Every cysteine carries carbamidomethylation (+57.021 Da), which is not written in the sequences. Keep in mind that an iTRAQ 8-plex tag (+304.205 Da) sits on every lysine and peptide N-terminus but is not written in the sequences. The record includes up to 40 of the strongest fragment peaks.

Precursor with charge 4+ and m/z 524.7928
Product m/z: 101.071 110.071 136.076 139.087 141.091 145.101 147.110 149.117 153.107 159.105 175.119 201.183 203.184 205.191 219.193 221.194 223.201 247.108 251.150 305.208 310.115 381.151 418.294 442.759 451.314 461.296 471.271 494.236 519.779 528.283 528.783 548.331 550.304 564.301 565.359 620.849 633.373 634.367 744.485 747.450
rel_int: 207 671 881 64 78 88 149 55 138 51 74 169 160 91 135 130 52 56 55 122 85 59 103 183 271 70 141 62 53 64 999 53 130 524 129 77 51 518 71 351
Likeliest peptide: LTDIHGN(deam)ALQYNK - very high, 98%
PTMs: deamidation on N7 | Formula: C79[13C]14H150N24[15N]2O28 | Monoisotopic mass: 2095.1523 Da | Mass error: -4.9 ppm | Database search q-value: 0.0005 | Order taken from the database: T2-D3, Q10-Y11
Peaks accounted for: 101.071 -> imm(Q), 110.071 -> imm(H), 136.076 -> imm(Y), 251.150 -> internal IH, 310.115 -> internal HGN(deam), 381.151 -> internal HGN(deam)A, 418.294 -> b1, 442.759 -> b5++, 451.314 -> y1, 471.271 -> b6++, 519.779 -> b7-H2O++, 528.783 -> b7++, 548.331 -> y2-NH3, 564.301 -> b8++, 565.359 -> y2, 620.849 -> b9++, 634.367 -> b3, 747.450 -> b4

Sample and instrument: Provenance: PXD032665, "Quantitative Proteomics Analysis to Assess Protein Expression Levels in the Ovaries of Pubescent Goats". The biological source of the sample is Capra hircus. The peptides result from digestion with trypsin. Note that the instrument was Q Exactive HF.